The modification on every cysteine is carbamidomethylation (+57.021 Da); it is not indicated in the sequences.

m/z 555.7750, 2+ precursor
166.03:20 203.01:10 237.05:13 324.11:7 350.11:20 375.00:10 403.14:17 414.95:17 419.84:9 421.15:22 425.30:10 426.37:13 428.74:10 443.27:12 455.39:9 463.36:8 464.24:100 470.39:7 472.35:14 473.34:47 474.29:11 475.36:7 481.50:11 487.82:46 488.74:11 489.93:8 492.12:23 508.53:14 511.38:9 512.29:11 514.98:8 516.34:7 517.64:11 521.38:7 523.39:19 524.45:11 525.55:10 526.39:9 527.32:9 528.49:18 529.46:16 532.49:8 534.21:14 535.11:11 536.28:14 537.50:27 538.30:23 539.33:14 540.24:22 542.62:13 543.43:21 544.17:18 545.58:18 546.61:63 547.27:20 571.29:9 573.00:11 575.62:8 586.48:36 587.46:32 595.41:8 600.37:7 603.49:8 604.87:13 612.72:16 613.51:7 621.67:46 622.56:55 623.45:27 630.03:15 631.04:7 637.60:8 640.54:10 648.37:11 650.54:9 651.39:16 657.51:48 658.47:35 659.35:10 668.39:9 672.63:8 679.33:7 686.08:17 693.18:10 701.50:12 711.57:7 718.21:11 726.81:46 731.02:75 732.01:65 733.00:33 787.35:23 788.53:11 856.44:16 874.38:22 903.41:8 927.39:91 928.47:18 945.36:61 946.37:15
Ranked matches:
1. [Delta:H(2)C(2)]-VGLFQDTSAF | 70%
2. something else | 30%
Identified fragments: 166.03 (y1) | 237.05 (y2) | 324.11 (y3) | 425.30 (y4 or b4-18) | 443.27 (b4) | 540.24 (y5) | 546.61 (parent-18^2+) | 571.29 (b5) | 668.39 (y6 or b6-18) | 787.35 (b7) | 788.53 (b7 iso1) | 856.44 (b8-18) | 874.38 (b8) | 927.39 (b9-18) | 945.36 (b9) | 946.37 (b9 iso1)

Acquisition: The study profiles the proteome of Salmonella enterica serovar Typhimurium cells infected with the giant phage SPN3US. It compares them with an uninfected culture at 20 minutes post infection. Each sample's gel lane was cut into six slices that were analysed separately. The sample was digested using trypsin. Which instrument? LTQ Orbitrap Velos. The fragment scans are low resolution (about ±0.5 m/z).